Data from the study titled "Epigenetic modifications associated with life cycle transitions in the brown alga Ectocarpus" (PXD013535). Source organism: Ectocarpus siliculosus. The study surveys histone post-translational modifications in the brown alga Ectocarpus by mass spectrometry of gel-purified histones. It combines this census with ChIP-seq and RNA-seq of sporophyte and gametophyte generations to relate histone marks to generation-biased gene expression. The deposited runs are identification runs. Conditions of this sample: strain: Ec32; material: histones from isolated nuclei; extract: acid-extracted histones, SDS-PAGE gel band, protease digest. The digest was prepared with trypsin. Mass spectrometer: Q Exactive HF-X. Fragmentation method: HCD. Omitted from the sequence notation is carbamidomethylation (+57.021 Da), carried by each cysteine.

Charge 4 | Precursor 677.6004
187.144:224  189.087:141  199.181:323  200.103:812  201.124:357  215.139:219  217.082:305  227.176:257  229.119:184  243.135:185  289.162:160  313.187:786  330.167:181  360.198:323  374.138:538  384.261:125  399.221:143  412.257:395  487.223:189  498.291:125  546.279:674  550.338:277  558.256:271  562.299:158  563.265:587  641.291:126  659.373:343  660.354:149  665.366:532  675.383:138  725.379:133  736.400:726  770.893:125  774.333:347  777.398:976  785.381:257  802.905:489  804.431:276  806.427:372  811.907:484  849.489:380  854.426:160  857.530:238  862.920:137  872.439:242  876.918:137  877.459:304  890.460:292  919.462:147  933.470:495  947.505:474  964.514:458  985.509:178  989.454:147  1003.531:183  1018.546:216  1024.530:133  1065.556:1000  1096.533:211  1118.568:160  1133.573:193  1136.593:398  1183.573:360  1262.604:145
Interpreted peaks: 777.40 -> y7 | 563.27 -> y5 | 947.51 -> y9 | 199.18 -> a2 | 890.46 -> b9 | 227.18 -> b2 | 872.44 -> b9-H2O | 1018.55 -> y10 | 1133.57 -> y11 | 1003.53 -> b10 | 330.17 -> y3-NH3 | 985.51 -> b10-H2O | 1262.60 -> y12
Best match: ILTTTSESGLLSELEDAGLTLSEAEK
Est. probability: 90%
Formula: C115H195N27O47; Monoisotopic mass: 2706.3699 Da; Mass error: +1.0 ppm; Bonds covered: 9 of 25; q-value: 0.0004; Residues the ladder does not order: T3-G9, L11-L14, G18-L19, T20-L21, S22-K26
Looks chimeric with: ATSYEEICAAIK/2 at m/z 678.33, with 562.30 -> y5 | 675.38 -> y6 | 804.43 -> y7 | 933.47 -> y8 | 1096.53 -> y9 | 1183.57 -> y10